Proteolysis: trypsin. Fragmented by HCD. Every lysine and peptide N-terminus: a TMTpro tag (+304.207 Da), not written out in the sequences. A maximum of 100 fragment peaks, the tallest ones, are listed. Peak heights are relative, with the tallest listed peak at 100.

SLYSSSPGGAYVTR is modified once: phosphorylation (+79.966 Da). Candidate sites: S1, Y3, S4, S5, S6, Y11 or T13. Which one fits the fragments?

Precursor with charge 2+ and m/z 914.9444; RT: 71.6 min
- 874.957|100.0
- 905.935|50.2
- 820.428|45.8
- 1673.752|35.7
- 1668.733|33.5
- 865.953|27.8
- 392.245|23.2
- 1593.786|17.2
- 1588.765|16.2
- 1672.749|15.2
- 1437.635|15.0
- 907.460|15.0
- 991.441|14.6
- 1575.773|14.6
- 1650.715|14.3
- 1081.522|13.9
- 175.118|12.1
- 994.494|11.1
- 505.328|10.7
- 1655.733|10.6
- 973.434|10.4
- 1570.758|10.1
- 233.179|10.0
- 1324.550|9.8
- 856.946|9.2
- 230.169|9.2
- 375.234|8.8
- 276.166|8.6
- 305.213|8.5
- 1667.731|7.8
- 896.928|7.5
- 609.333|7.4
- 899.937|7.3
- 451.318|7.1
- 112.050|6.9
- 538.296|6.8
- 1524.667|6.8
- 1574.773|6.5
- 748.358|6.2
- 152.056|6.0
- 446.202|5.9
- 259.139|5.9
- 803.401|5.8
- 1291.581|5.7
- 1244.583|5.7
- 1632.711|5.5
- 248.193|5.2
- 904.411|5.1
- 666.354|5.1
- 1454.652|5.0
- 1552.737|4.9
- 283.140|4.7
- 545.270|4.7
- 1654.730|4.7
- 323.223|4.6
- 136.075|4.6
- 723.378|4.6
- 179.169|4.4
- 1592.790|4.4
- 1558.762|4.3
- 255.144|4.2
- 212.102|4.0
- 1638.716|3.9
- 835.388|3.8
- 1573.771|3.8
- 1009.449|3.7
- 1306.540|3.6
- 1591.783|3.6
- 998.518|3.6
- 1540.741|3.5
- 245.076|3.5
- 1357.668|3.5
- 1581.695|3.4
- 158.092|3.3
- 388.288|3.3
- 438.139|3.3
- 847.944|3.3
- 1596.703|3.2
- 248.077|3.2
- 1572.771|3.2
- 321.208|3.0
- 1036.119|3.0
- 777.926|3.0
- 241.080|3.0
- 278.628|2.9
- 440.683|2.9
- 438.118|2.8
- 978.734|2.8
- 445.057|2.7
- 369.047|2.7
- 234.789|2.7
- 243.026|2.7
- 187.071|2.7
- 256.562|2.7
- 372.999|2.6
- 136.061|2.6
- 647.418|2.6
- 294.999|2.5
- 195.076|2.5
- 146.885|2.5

A fit to b_3 at 748.358 and y_11 at 1081.522 is obtained with Y3 and not with S4. Y3 accounts for b_1 at 392.245, b_2 at 505.328 and y_13 at 1437.635, which S1 cannot do. Ion(s) b_3 at 748.358, y_10 at 994.494 and y_11 at 1081.522: match for Y3, no match for S5. The position is Y3, as in SLY[+79.9663]SSSPGGAYVTR.

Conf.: confident, 99%
Labelled peaks:
- imm Y, 136.075
- y_1-NH3, 158.092
- y_1, 175.118
- internal PGG, 212.102
- y_2-NH3, 259.139
- y_2, 276.166
- internal PGGA, 283.140
- cleaved tag, 305.213
- y_3, 375.234
- b_1, 392.245
- internal PGGAY, 446.202
- b_2, 505.328
- y_4, 538.296
- internal PGGAYV, 545.270
- y_5, 609.333
- y_6, 666.354
- y_7, 723.378
- b_3, 748.358
- y_8-NH3, 803.401
- y_8, 820.428
- b_4, 835.388
- precursor-H3PO4^2, 865.953
- b_5-H2O, 904.411
- precursor-H2O^2, 905.935
- y_9, 907.460
- b_6-H2O, 991.441
- y_10, 994.494
- b_6, 1009.449
- y_11, 1081.522
- b_10, 1291.581
- y_12-H2O, 1306.540
- y_12, 1324.550
- y_13, 1437.635
- b_11, 1454.652